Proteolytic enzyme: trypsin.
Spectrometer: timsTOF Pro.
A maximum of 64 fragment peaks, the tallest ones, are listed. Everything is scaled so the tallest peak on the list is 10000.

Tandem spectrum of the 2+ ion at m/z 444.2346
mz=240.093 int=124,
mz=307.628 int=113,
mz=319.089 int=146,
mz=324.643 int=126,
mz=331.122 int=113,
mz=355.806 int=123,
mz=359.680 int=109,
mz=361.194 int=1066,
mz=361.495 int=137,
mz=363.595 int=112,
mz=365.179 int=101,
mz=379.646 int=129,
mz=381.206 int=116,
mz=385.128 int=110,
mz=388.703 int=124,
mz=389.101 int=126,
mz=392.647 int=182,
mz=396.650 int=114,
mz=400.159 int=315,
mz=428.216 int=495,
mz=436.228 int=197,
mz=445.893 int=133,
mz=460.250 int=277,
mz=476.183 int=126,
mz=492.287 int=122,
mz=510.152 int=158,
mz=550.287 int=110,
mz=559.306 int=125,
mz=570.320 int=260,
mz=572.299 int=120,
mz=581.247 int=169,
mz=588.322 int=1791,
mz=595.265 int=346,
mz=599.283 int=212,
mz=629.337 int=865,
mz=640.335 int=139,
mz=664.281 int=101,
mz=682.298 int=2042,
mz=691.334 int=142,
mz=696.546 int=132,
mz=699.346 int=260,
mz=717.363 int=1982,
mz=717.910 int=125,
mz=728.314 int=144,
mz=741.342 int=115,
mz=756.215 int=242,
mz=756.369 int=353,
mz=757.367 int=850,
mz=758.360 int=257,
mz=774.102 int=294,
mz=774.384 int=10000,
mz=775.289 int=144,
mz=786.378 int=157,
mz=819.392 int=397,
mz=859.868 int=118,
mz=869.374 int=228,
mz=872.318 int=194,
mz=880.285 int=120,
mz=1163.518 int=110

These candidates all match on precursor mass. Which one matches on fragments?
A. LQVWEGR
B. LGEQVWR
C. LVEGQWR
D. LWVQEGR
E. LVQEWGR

B

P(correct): 0.99
Peak annotations:
m/z 361.194: y2
m/z 588.322: y4
m/z 699.346: y5-H2O
m/z 717.363: y5
m/z 756.369: y6-H2O
m/z 774.384: y6